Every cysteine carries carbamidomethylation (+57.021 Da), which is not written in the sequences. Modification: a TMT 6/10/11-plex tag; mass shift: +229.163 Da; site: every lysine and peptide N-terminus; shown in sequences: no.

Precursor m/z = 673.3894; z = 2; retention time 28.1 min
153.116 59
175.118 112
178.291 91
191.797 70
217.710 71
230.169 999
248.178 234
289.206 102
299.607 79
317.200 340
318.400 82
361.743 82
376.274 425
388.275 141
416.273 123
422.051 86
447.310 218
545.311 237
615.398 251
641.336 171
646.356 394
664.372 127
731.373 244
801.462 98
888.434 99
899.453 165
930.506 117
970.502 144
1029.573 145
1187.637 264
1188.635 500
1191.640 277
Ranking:
  SVEEGPAAK - 0.99
Molecular formula: C53[13C]8H102N12[15N]2O19
Calculated mass: 1344.7655 Da
Matched intensity: 53%
Backbone bonds with an ion: 6 of 8
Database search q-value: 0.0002
From protein: MKIAA0218 protein (Tatdn2, Q571H2)
Position in protein: 272-280
Precursor neutral mass: 1344.764 Da
Order not shown by the fragments: E4-G5, P6-A7
Fragment ions:
230.17 intact tag
289.21 a1
317.20 b1
376.27 y1
388.28 a2
447.31 y2
545.31 b3
615.40 y4
731.37 b5
801.46 y6
930.51 y7
970.50 b8
1029.57 y8

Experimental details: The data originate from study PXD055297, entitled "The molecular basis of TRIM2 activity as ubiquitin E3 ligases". Species in the dataset: Homo sapiens and Mus musculus. The sample: method: TMT isobaric labelling, high pH reversed-phase fractionation, nanoLC-MS/MS DDA; fraction: fraction 7. Digestion was done with trypsin. Precursors were fragmented using HCD.